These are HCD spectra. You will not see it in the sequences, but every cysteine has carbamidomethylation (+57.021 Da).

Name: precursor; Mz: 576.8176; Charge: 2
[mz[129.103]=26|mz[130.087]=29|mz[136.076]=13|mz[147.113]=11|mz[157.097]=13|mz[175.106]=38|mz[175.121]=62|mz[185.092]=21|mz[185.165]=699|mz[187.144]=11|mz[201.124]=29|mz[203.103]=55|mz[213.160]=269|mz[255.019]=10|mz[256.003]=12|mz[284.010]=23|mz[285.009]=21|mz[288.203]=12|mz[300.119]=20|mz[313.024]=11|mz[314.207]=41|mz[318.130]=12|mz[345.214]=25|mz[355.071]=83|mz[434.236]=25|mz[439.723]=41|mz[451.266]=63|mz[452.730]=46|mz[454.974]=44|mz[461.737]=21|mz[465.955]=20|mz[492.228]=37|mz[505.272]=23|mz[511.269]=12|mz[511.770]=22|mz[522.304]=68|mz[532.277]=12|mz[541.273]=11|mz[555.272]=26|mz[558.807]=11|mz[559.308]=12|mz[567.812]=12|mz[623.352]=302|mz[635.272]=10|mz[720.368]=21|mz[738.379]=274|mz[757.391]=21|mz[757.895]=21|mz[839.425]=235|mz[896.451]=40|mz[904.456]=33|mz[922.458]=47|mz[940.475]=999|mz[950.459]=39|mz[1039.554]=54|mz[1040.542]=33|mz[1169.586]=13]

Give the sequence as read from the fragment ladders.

The 2+ precursor ion, m/z 576.8176, has neutral mass 1151.621 Da.

y series, reading in from the C-terminus, initial value water plus a proton (19.018):
y1 175.121: +156.103 = R
y2 288.203: +113.082 = L/I
y3 451.266: +163.063 = Y
y4 522.304: +71.038 = A
y5 623.352: +101.048 = T
y6 738.379: +115.027 = D
y7 839.425: +101.046 = T
y8 940.475: +101.050 = T
Last y ion to MH+: 212.15 = maybe L/I + V; order not shown

b ions: N-terminus first, starting mass one proton (1.007):
b2 213.160: +212.153 = maybe L/I + V; order not shown
b3 314.207: +101.047 = T

Reading, N- to C-terminus: {212.153}TTDTAYLR (unresolved stretches are given as masses). Leu and Ile weigh the same, so both are written L.

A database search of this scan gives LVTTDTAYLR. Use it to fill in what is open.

LV weighs 212.152, for the gap of 212.153.
Its calculated mass is 1151.619 Da, and the precursor gives 1151.621.

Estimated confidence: 99%
Assignments: 175.121 [y1]; 288.203 [y2]; 451.266 [y3]; 522.304 [y4]; 623.352 [y5]; 738.379 [y6]; 839.425 [y7]; 940.475 [y8]; 213.160 [b2]; 314.207 [b3]; 434.236 [y3-NH3]; 505.272 [y4-NH3]; 720.368 [y6-H2O]; 922.458 [y8-H2O]; 461.737 [y8-H2O²⁺]; 511.269 [y9-H2O²⁺]; 185.165 [a2]; 567.812 [precursor-H2O²⁺]; 185.092 [int TT-H2O]; 201.124 [int VT]; 203.103 [int TT]; 300.119 [int TTD-H2O]; 318.130 [int TTD]; 136.076 [imm Y]